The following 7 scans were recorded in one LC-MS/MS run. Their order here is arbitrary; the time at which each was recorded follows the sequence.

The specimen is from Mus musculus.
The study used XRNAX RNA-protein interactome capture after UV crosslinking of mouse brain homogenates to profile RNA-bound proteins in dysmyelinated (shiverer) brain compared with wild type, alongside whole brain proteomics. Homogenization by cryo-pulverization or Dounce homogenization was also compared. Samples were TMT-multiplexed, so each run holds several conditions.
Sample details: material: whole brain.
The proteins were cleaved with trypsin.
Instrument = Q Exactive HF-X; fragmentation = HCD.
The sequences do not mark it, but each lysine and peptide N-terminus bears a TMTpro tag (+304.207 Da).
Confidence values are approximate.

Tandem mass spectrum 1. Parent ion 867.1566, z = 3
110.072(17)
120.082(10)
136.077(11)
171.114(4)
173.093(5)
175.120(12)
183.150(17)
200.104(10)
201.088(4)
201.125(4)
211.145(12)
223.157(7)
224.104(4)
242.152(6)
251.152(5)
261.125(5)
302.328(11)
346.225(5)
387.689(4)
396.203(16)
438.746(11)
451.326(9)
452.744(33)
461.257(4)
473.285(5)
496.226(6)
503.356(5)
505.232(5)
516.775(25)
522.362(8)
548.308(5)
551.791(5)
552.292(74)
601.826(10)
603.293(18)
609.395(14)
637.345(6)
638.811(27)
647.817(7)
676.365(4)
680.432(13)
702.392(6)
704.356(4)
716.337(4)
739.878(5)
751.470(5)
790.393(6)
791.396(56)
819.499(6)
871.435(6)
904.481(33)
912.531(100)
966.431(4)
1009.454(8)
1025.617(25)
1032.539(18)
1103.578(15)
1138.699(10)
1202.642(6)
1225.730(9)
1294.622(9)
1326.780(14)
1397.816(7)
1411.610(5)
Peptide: QDQDIQAVATSLLPLTQANLR [0.99]
Fragment matches: 175.120: y1, 473.285: y4, 702.392: y6, 912.531: y8, 1025.617: y9, 1138.699: y10, 1225.730: y11, 1326.780: y12, 1397.816: y13, 548.308: b2, 676.365: b3, 791.396: b4, 904.481: b5, 1032.539: b6, 1103.578: b7, 1202.642: b8, 242.152: internal-AVA
RT (min): 81.1

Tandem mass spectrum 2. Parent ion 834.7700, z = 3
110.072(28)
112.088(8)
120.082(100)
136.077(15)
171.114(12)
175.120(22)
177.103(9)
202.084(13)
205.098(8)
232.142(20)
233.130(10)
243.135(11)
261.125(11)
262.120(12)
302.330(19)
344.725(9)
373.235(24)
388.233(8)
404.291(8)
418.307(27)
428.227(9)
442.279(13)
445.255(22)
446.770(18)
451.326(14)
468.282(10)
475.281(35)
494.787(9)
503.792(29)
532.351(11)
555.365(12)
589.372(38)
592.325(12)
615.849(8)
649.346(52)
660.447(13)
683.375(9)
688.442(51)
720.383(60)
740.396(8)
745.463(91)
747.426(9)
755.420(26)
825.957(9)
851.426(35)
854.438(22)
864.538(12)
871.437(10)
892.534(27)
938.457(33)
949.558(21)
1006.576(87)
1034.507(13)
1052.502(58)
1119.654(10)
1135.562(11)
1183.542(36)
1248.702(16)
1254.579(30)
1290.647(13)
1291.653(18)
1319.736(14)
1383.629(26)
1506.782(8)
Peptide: IGGGVGFGGLEAMNSMAGFGGVGR [0.99]
Fragment matches: 175.120: y1, 232.142: y2, 388.233: y4, 445.255: y5, 592.325: y6, 649.346: y7, 720.383: y8, 851.426: y9, 938.457: y10, 1052.502: y11, 1183.542: y12, 1254.579: y13, 1383.629: y14, 532.351: b3, 589.372: b4, 688.442: b5, 745.463: b6, 892.534: b7, 949.558: b8, 1006.576: b9, 1119.654: b10, 1248.702: b11, 1319.736: b12, 428.227: y5-NH3, 864.538: a7, 171.114: internal-GL, 177.103: internal-GF-CO, 202.084: internal-NS, 205.098: internal-GF, 243.135: internal-LE, 262.120: internal-GFG, 112.088: imm. R-NH3, 120.082: imm. F
RT (min): 79.1

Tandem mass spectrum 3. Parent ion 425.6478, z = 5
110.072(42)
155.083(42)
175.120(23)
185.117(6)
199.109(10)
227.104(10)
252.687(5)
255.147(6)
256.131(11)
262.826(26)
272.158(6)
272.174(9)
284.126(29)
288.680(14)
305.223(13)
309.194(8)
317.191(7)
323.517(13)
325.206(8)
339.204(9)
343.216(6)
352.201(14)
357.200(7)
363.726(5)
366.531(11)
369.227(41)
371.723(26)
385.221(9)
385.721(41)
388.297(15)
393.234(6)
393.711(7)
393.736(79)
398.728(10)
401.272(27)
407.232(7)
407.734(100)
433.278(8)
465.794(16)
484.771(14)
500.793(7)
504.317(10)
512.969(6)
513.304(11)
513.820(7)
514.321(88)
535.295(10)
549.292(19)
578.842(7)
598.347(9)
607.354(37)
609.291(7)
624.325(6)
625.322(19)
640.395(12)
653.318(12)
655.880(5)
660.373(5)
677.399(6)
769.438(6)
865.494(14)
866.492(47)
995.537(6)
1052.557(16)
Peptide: RDTHPGEPEKPPR [0.99]
Fragment matches: 175.120: y1, 272.174: y2, 369.227: y3, 185.117: y3++, 401.272: y4++, 465.794: y5++, 514.321: y6++, 343.216: y6+++, 578.842: y7++, 607.354: y8++, 655.880: y9++, 288.680: b2++, 677.399: b3, 339.204: b3++, 407.734: b4++, 272.158: b4+++, 484.771: b6++, 323.517: b6+++, 549.292: b7++, 366.531: b7+++, 255.147: y2-NH3, 352.201: y3-NH3, 598.347: y8-H2O++, 660.373: b3-NH3, 398.728: b4-H2O++, 155.083: internal-PG, 199.109: internal-EP-CO, 227.104: internal-EP, 284.126: internal-PGE, 110.072: imm. H
RT (min): 24.2

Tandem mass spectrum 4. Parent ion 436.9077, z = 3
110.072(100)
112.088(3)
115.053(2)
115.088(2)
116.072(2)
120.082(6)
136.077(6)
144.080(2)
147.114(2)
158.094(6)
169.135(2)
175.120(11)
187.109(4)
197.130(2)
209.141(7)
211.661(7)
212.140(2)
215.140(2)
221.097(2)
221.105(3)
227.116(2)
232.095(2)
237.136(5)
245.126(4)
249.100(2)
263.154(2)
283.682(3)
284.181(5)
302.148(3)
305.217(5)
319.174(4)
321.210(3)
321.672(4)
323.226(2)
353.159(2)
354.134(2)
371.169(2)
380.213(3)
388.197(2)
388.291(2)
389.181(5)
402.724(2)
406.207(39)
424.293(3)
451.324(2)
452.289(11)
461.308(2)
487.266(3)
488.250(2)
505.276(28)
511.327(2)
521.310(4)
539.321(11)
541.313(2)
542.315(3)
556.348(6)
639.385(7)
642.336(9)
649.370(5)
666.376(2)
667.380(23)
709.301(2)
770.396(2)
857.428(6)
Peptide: FSQHVSGSR [0.99]
Fragment matches: 175.120: y1, 319.174: y3, 406.207: y4, 505.276: y5, 642.336: y6, 321.672: y6++, 770.396: y7, 857.428: y8, 452.289: b1, 539.321: b2, 667.380: b3, 402.724: b4++, 158.094: y1-NH3, 245.126: y2-NH3, 302.148: y3-NH3, 388.197: y4-H2O, 389.181: y4-NH3, 487.266: y5-H2O, 488.250: y5-NH3, 521.310: b2-H2O, 649.370: b3-H2O, 424.293: a1, 511.327: a2, 639.385: a3, 187.109: internal-VS, 209.141: internal-HV-CO, 232.095: internal-SGS, 237.136: internal-HV, 353.159: internal-SQH, 110.072: imm. H, 112.088: imm. R-NH3, 120.082: imm. F, 305.217: intact tag
RT (min): 26.4

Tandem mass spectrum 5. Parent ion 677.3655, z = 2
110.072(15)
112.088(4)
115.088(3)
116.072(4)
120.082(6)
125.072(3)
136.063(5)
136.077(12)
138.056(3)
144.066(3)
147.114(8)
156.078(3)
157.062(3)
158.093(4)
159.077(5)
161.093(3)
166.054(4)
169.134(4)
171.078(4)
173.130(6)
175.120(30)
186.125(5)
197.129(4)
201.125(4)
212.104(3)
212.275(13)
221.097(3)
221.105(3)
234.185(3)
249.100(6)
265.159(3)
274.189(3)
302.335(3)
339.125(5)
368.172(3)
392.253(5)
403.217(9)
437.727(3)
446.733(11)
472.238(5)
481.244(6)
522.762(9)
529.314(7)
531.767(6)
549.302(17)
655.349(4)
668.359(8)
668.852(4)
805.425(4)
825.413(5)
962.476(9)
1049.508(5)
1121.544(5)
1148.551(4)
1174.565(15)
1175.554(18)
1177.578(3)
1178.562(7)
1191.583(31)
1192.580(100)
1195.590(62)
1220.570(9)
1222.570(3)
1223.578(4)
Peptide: SHFESSTVR [0.95]
Fragment matches: 175.120: y1, 274.189: y2, 549.302: y5, 825.413: y7, 962.476: y8, 392.253: b1, 529.314: b2, 805.425: b4, 403.217: b4++, 446.733: b5++, 158.093: y1-NH3, 437.727: b5-H2O++, 481.244: b6-H2O++, 531.767: b7-H2O++, 668.359: p-H2O++, 668.852: p-NH3++, 110.072: imm. H, 112.088: imm. R-NH3, 120.082: imm. F
RT (min): 25.7

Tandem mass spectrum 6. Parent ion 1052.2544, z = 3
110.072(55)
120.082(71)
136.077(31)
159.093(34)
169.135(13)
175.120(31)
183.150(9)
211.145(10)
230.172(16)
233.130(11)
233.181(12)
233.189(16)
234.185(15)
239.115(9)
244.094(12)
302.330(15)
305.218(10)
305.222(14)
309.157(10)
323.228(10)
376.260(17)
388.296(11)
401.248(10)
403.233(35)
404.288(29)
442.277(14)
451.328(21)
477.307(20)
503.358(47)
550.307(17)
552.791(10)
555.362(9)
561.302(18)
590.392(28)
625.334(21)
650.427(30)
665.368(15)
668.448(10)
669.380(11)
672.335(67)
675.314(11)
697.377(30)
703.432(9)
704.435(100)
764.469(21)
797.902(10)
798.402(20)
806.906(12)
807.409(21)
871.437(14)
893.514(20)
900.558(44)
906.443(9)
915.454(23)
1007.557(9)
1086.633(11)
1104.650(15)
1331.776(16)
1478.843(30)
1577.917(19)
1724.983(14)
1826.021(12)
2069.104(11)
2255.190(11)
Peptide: ATLNPVWNETFVFNLKPGDVER [0.99]
Fragment matches: 175.120: y1, 403.233: y3, 672.335: y6, 1104.650: y7, 1331.776: y9, 1478.843: y10, 1577.917: y11, 1724.983: y12, 1826.021: y13, 2069.104: y15, 2255.190: y16, 376.260: b1, 477.307: b2, 590.392: b3, 704.435: b4, 900.558: b6, 1086.633: b7, 244.094: internal-NE, 120.082: imm. F, 159.093: imm. W, 305.218: intact tag
RT (min): 76.7

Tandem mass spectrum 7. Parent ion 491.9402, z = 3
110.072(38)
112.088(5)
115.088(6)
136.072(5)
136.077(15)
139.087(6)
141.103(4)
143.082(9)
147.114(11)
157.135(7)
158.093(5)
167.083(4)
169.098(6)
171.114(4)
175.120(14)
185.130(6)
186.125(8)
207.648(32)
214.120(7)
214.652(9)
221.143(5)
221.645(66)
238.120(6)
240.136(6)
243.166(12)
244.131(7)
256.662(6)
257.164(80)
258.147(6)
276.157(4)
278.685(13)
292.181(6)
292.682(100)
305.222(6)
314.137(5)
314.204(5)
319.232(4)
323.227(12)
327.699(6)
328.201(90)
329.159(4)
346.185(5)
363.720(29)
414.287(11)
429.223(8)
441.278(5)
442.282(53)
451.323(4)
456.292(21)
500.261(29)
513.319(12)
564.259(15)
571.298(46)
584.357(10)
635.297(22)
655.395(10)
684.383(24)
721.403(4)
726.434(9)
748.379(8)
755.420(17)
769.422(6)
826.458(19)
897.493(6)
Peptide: HAAAALAAM[+15.9949]NGR [0.99]
Fragment matches: 175.120: y1, 346.185: y3, 564.259: y5, 635.297: y6, 748.379: y7, 442.282: b1, 221.645: b1++, 513.319: b2, 257.164: b2++, 584.357: b3, 292.682: b3++, 655.395: b4, 328.201: b4++, 726.434: b5, 363.720: b5++, 158.093: y1-NH3, 329.159: y3-NH3, 414.287: a1, 115.088: internal-AA-CO, 143.082: internal-AA, 157.135: internal-AL-CO, 185.130: internal-AL, 214.120: internal-AAA, 110.072: imm. H, 112.088: imm. R-NH3
RT (min): 27.8